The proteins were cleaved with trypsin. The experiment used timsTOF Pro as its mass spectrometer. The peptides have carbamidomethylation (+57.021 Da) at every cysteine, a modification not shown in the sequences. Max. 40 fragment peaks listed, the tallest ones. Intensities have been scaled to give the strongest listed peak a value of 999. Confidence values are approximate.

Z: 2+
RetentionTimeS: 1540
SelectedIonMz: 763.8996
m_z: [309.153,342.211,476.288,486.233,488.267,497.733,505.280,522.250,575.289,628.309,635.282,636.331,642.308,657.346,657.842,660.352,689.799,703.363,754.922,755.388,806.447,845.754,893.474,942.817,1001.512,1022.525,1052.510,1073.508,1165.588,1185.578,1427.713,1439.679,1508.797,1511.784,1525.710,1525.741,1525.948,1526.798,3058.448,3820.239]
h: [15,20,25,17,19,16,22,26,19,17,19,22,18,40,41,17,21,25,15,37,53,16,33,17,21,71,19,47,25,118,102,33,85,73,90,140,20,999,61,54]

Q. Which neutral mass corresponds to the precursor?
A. 1525.785 Da, the result of (m/z minus 1.00728) times 2.

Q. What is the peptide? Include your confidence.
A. VNKYESSMIIQSK
Conf.: 0.99
Other contenders: none

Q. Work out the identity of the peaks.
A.
- precursor, 1526.798
- y10, 1185.578
- y12, 1427.713
- y9, 1022.525
- y7, 806.447
- y11++ 13C, 657.842
- y11++, 657.346
- precursor-NH3++, 755.388
- y8, 893.474
- b10, 1165.588
- b4, 505.280
- b3, 342.211
- b9, 1052.510

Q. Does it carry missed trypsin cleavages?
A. 1 (after K3).